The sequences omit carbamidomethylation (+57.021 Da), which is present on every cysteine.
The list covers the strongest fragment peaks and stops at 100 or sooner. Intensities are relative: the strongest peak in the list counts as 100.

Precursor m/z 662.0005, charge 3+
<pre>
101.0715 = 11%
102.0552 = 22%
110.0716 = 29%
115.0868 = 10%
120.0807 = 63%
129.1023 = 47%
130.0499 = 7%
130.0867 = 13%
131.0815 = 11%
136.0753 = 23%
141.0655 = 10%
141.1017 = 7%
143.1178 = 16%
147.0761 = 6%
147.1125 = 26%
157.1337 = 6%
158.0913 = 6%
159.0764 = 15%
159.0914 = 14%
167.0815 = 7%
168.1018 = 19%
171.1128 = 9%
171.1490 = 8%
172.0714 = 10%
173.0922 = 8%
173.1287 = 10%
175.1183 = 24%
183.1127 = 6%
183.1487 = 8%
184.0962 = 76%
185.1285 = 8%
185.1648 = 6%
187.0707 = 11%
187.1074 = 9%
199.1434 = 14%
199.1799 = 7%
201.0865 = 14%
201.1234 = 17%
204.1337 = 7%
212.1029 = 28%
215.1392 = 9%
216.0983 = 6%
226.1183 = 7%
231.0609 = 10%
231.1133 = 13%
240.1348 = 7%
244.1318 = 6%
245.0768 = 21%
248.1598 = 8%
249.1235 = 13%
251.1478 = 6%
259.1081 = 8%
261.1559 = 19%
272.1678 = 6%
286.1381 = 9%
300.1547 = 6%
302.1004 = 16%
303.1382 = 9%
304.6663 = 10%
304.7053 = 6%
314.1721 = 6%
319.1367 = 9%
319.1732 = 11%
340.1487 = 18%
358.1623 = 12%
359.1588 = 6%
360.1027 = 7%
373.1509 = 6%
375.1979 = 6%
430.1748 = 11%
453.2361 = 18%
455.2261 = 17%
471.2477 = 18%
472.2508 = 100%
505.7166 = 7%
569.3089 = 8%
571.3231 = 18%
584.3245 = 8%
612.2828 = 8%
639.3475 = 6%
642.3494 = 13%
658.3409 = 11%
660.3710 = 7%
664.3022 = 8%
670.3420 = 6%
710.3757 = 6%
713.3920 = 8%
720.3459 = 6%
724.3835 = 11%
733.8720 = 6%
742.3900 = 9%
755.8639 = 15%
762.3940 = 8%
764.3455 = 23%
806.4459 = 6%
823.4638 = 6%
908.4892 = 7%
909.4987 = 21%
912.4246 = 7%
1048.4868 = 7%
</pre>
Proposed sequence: EK[+100.0160]LIASVADDEAAVPNNK
How sure: 99%
Also possible: -
Precursor error: +0.0 ppm
Protein: L-lactate dehydrogenase B chain (Ldhb, P16125)
Location: 6-23
Protein's organism: Mus musculus
Annotated peaks: 147.11 is y1; 261.16 is y2; 131.08 is y2^2+; 375.20 is y3; 472.25 is y4; 571.32 is y5; 642.35 is y6; 713.39 is y7; 358.16 is b2; 471.25 is b3; 584.32 is b4; 742.39 is b6; 129.10 is y1-H2O; 130.09 is y1-NH3; 244.13 is y2-NH3; 455.23 is y4-NH3; 340.15 is b2-H2O; 453.24 is b3-H2O; 724.38 is b6-H2O; 823.46 is b7-H2O; 102.06 is a1; 286.14 is internal VAD; 302.10 is internal ADD; 360.10 is internal DDE

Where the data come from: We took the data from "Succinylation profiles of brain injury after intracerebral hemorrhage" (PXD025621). The sample was sourced from Mus musculus. The sample: strain: C57BL/6; material: brain tissue; treatment: sham (saline injection); time: 3 days after surgery; extract: succinyllysine-enriched peptides. Proteolysis: trypsin. Data were collected with HCD fragmentation on Q Exactive HF.